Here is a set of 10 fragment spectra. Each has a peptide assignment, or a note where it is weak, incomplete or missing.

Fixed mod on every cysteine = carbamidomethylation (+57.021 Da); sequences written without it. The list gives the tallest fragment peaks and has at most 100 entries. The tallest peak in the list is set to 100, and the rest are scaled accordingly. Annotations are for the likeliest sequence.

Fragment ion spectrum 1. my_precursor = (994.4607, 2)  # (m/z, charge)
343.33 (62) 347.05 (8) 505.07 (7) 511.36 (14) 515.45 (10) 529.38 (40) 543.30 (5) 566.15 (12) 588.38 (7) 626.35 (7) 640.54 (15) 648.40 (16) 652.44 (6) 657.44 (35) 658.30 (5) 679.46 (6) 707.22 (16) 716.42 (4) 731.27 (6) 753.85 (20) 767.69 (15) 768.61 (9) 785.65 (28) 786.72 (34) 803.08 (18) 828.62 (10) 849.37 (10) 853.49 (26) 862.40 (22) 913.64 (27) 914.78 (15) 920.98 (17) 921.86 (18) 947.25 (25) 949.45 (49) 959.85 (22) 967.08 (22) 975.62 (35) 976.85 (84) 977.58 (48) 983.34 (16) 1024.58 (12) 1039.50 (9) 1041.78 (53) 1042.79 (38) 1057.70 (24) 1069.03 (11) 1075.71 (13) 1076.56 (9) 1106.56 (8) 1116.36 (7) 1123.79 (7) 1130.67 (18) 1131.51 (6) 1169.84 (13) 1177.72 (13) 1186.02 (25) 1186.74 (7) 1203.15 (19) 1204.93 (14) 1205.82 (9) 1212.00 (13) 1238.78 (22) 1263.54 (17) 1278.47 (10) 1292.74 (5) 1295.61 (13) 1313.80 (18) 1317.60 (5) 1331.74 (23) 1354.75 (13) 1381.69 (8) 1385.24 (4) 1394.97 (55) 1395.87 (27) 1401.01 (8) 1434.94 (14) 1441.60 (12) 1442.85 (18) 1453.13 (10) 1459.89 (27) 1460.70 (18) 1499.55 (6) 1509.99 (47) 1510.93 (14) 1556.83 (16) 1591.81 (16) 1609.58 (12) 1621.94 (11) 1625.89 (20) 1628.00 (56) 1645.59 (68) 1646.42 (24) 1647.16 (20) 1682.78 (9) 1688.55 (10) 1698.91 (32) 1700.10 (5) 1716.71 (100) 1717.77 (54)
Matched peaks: no ion series assigned
Putative peptide: no reliable match
Neutral mass: 1986.907 Da

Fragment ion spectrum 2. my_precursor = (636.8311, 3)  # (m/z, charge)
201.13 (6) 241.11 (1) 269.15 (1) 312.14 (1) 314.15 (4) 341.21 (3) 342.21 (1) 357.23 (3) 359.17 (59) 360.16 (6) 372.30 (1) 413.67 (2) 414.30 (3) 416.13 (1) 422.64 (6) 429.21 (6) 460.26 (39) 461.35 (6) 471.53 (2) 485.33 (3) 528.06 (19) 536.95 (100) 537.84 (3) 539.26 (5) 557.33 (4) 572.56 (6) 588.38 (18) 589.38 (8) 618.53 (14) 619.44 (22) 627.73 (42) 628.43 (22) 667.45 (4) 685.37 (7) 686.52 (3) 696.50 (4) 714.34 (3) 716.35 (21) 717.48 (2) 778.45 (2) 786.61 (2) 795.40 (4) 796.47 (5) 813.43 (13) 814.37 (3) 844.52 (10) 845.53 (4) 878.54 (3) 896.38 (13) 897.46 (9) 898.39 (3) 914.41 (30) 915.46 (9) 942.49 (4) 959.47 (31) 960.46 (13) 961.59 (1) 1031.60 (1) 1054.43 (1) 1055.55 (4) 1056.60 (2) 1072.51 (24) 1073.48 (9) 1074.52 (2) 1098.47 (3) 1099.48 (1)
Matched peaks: no ion series assigned
Putative peptide: no peptide assigned
Neutral mass: 1907.471 Da

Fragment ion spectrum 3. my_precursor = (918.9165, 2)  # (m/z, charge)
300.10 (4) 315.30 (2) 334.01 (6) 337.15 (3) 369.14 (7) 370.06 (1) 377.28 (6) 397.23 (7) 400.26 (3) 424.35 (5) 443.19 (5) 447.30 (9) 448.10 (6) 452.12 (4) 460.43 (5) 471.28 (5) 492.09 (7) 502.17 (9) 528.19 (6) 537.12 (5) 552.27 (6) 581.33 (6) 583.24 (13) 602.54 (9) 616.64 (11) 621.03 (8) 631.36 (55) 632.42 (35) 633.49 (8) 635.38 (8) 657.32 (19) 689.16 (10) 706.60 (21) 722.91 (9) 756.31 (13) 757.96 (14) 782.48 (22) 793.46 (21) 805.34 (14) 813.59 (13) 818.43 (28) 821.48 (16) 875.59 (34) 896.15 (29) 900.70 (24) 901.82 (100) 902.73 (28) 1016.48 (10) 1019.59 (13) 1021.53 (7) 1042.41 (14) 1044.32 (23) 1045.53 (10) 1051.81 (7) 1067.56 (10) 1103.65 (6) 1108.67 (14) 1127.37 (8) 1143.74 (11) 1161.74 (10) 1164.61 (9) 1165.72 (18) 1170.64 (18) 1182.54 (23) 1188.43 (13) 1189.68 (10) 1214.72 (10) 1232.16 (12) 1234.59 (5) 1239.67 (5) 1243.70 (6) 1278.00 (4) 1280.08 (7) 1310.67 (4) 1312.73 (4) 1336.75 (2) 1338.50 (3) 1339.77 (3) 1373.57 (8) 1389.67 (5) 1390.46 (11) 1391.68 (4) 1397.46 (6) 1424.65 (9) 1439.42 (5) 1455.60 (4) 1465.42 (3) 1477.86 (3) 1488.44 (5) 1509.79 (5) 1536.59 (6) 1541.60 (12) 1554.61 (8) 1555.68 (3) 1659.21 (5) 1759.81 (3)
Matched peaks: no ion series assigned
Putative peptide: unassigned
Neutral mass: 1835.818 Da

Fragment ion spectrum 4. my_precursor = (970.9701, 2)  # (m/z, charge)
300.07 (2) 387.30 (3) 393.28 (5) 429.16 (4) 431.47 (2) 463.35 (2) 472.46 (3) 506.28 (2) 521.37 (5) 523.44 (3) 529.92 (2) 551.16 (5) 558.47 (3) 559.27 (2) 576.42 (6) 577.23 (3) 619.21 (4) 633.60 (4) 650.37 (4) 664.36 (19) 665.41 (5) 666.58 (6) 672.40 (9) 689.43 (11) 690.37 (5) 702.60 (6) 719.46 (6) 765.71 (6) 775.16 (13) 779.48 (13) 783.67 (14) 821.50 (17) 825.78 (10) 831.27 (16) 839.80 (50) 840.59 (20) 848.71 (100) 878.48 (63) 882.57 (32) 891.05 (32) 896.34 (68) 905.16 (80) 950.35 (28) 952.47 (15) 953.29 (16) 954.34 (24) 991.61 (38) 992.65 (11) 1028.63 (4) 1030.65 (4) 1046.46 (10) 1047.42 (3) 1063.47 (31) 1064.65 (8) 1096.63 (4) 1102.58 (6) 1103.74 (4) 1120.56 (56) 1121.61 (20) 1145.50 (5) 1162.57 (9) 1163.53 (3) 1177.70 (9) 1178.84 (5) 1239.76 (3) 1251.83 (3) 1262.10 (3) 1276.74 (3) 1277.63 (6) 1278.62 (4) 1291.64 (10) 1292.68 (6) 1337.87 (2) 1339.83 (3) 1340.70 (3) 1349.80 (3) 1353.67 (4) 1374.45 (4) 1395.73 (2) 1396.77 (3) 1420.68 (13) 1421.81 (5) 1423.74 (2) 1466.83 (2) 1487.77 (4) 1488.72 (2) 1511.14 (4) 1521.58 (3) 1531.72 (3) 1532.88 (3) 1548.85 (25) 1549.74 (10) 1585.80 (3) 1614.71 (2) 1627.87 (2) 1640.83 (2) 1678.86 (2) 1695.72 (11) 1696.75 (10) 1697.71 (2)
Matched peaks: no ion series assigned
Putative peptide: none found
Neutral mass: 1939.926 Da

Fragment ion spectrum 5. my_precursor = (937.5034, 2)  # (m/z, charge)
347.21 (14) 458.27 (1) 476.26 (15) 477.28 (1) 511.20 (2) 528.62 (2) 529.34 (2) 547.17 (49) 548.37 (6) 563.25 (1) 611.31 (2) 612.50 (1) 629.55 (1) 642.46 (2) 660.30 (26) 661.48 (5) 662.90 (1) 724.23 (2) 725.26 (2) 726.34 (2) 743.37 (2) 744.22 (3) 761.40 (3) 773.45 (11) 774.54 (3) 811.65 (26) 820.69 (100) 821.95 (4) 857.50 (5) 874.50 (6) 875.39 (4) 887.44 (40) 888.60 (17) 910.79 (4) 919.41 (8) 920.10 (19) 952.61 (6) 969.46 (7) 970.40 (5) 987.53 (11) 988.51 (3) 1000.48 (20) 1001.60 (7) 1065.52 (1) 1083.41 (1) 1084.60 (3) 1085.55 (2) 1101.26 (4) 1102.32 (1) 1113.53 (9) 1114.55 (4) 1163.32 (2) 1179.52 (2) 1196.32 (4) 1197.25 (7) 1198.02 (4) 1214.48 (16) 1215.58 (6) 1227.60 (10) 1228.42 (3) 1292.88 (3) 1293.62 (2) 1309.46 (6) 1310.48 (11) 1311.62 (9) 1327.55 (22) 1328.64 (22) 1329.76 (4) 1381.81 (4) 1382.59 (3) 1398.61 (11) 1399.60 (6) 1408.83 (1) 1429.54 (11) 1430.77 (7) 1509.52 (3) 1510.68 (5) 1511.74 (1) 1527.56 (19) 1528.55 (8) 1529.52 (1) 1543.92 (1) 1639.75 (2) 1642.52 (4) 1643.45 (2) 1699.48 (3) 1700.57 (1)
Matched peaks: no ion series assigned
Putative peptide: unknown
Neutral mass: 1872.992 Da

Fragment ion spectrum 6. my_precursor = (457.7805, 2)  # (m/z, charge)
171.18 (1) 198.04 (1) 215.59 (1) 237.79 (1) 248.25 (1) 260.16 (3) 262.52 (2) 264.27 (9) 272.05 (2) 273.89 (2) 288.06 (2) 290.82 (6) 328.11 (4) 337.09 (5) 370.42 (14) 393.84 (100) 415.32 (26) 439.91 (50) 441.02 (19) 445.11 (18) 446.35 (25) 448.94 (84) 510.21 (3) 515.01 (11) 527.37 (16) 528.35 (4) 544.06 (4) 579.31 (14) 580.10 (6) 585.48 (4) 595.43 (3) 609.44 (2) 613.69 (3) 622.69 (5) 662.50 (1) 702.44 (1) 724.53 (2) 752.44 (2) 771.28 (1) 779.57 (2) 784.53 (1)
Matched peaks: no ion series assigned
Putative peptide: no confident match
Neutral mass: 913.546 Da

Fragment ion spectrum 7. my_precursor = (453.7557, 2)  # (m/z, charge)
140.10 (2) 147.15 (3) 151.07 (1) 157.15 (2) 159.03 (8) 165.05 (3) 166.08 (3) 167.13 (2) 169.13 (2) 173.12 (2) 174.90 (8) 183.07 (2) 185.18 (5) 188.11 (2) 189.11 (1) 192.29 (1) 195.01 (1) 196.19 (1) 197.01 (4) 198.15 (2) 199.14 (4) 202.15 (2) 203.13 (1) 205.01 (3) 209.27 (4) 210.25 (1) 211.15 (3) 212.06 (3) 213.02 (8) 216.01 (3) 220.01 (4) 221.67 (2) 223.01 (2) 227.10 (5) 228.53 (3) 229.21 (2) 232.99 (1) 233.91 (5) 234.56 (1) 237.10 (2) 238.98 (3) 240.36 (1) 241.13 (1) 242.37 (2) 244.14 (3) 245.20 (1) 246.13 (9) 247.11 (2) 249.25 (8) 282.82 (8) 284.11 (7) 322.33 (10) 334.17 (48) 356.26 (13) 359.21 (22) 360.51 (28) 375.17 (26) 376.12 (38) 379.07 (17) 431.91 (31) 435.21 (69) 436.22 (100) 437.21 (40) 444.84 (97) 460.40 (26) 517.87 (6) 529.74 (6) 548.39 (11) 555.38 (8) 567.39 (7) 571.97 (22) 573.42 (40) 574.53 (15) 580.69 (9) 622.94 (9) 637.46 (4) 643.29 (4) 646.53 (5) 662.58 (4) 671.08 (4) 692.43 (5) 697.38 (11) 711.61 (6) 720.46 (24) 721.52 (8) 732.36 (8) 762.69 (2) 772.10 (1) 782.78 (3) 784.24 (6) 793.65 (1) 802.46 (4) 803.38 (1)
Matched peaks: 246.13 -> y2, 359.21 -> y3, 460.40 -> y4, 573.42 -> y5, 720.46 -> y6, 334.17 -> b3, 548.39 -> b5, 732.36 -> b7, 555.38 -> y5-H2O, 169.13 -> b2-H2O, 643.29 -> b6-H2O, 159.03 -> a2, 444.84 -> precursor-H2O++, 574.53 -> y5 isotope, 721.52 -> y6 isotope
Putative peptide: DAFLTLAR - probable, 85%
Calculated monoisotopic mass: 905.4971 Da
Matched intensity: 35%
Cleavages seen: 6 of 7
Neutral mass: 905.497 Da

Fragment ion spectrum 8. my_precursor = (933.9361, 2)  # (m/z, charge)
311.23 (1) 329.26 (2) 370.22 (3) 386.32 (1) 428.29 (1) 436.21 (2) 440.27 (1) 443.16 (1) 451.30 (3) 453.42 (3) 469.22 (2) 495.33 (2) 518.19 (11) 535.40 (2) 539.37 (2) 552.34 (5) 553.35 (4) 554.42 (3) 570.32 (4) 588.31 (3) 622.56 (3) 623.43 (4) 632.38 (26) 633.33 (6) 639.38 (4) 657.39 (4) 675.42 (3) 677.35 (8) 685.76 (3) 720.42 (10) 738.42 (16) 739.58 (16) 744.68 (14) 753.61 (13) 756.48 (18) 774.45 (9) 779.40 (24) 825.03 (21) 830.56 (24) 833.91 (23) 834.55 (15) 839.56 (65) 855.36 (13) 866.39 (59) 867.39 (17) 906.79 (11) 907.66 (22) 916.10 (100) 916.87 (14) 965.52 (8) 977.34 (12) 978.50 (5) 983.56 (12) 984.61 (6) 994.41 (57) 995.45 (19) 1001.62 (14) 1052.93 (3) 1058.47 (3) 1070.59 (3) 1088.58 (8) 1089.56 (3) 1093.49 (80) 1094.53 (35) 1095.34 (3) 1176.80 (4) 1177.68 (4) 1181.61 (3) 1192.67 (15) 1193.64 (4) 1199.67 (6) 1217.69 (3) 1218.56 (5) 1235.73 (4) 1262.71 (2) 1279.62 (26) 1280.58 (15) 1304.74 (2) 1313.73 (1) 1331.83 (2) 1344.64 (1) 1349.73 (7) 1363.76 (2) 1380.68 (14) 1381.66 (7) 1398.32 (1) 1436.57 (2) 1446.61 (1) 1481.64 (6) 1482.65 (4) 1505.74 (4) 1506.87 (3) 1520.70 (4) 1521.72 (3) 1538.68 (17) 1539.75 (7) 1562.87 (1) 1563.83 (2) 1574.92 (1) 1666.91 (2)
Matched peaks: no ion series assigned
Putative peptide: unassigned
Neutral mass: 1865.858 Da

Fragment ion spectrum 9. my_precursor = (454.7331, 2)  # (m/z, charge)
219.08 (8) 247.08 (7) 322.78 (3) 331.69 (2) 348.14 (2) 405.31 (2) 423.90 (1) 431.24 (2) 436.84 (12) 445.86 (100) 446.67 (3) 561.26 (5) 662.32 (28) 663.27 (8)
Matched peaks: 561.26 -> y5, 662.32 -> y6, 331.69 -> y6++, 405.31 -> y7++, 247.08 -> b2, 348.14 -> b3, 322.78 -> y6-H2O++, 431.24 -> b4-H2O, 219.08 -> a2, 445.86 -> precursor-H2O++, 663.27 -> y6 isotope
Putative peptide: VFTTNNGR - probable, 85%
Calculated monoisotopic mass: 907.4512 Da
Matched intensity: 91%
Cleavages seen: 3 of 7
Neutral mass: 907.452 Da

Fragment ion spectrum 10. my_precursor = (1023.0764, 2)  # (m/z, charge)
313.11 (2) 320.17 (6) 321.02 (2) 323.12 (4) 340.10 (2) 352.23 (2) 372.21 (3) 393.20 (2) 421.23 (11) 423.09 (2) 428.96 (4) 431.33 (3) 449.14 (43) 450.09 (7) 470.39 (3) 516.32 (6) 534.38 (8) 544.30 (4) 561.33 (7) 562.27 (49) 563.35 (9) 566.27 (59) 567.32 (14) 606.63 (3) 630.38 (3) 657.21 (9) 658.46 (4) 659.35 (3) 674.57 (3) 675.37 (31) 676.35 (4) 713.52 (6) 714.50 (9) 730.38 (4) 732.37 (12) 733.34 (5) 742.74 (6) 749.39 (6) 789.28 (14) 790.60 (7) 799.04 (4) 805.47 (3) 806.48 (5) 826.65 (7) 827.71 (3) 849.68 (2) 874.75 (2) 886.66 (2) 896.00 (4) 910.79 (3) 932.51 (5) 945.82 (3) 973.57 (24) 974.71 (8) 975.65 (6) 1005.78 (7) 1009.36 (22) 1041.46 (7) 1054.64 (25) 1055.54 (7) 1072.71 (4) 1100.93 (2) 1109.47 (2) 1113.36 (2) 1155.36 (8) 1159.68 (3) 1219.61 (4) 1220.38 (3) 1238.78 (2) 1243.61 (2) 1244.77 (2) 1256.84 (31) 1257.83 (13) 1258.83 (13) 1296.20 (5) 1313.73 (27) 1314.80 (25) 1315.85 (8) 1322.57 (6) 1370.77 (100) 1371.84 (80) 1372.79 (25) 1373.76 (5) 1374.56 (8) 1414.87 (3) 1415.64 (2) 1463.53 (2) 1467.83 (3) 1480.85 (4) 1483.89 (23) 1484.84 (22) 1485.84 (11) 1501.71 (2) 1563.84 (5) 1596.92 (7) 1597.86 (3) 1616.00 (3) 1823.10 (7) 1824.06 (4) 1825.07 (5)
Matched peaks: 544.30 -> y5, 675.37 -> y6, 789.28 -> y7, 1313.73 -> y12, 1485.84 -> y14, 732.37 -> b7, 1256.84 -> b12, 1370.77 -> b13, 1501.71 -> b14, 1467.83 -> y14-H2O, 714.50 -> b7-H2O, 1238.78 -> b12-H2O, 1483.89 -> b14-H2O, 320.17 -> a3, 657.21 -> y12++ or y6-H2O, 676.35 -> y6 isotope, 733.34 -> b7 isotope, 1257.83 -> b12 isotope, 1314.80 -> y12 isotope, 1371.84 -> b13 isotope, 1484.84 -> b14-H2O isotope
Putative peptide: LSFLVTARPTAVNMARAAR - outside chance, 35%
Neutral mass: 2044.138 Da

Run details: organism=Homo sapiens. Digestion of the proteins employed trypsin. Expect fragment mass errors of up to 0.5 m/z.